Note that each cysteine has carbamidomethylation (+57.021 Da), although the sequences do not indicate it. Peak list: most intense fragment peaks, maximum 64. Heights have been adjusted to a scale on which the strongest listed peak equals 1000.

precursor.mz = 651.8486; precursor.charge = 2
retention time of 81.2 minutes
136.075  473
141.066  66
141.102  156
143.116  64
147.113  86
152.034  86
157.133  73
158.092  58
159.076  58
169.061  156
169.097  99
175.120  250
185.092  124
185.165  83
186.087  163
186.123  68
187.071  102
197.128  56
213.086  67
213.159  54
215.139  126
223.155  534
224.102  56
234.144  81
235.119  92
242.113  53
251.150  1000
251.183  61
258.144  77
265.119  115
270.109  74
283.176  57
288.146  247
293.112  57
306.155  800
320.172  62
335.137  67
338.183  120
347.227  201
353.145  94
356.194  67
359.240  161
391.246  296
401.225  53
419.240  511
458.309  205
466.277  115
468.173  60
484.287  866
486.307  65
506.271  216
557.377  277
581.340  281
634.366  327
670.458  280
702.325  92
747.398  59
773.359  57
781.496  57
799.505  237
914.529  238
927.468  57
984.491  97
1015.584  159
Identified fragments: 158.092 -> y(1)-NH3 | 159.076 -> a(2) | 169.061 -> b(2)-H2O | 175.120 -> y(1) | 187.071 -> b(2) | 270.109 -> b(3)-H2O | 359.240 -> y(3) | 391.246 -> y(7)-H2O²⁺ | 458.309 -> y(4) | 557.377 -> y(5) | 670.458 -> y(6) | 781.496 -> y(7)-H2O | 799.505 -> y(7) | 914.529 -> y(8) | 1015.584 -> y(9)
Best hit: EGTTDELVVALR - 0.99
Chemical formula: C55H95N15O21 | Intensity explained: 23% | Species: Cupriavidus metallidurans | Observed mass: 1301.683 Da

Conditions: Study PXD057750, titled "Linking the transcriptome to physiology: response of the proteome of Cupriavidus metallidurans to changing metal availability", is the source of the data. Sample species: Cupriavidus metallidurans CH34. The proteins underwent trypsin digestion. Acquisition details: instrument Orbitrap Exploris 480, fragmentation HCD.